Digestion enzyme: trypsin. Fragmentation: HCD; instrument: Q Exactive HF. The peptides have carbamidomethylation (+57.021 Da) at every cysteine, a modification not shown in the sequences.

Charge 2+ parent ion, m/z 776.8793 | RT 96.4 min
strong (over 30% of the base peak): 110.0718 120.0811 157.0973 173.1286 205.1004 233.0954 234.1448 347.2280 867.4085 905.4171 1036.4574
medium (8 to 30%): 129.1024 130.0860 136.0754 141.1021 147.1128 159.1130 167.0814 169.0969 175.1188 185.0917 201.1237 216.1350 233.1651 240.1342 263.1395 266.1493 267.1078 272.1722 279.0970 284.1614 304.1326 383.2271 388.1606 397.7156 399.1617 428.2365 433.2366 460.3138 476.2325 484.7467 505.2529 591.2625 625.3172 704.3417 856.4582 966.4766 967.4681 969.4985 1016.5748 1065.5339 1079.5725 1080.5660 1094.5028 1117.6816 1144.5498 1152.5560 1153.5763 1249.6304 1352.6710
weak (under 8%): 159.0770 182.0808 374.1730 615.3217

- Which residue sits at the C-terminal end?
  That is lysine (K).

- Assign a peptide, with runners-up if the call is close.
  {"TMAPSVVYIDEAEK": 0.90}

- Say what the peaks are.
  147.1128: y1
476.2325: y4
591.2625: y5
704.3417: y6
867.4085: y7
966.4766: y8
1065.5339: y9
1249.6304: y11
625.3172: y11++
233.0954: b2
304.1326: b3
129.1024: y1-H2O
130.0860: y1-NH3
205.1004: a2
266.1493: int PSV-H2O
284.1614: int PSV
383.2271: int PSVV
136.0754: Imm-Y

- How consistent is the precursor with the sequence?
  The error is -3.2 ppm, given a calculated m/z of 776.8818.

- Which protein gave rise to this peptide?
  ATPase AAA-type core domain-containing protein (CHLRE_07g325762v5, A0A2K3DJI6), residues 628 to 641.

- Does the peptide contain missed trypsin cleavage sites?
  No missed cleavages.